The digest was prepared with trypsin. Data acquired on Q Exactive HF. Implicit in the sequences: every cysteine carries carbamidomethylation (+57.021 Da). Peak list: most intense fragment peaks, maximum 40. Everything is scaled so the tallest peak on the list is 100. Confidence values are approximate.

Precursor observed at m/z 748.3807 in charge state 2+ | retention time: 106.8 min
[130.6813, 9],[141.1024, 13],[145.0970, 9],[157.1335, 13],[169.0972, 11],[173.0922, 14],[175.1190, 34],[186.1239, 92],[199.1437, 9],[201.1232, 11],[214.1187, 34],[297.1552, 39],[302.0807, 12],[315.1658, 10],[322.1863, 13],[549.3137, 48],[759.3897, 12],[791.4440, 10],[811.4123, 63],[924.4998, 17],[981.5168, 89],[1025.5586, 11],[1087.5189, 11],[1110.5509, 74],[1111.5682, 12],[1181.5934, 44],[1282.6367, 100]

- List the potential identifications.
  - NVTAEGIFDNIFR | very high

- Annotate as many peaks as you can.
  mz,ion
1282.6367,y_11
186.1239,a_2
981.5168,y_8
1110.5509,y_9
811.4123,y_6
549.3137,y_4
1181.5934,y_10
297.1552,b_3-H2O
175.1190,y_1
214.1187,b_2
924.4998,y_7
173.0922,int TA
322.1863,y_2
201.1232,int VT
315.1658,b_3
145.0970,int TA-CO

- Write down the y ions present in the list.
  y1, y2, y4, y6, y7, y8, y9, y10 and y11.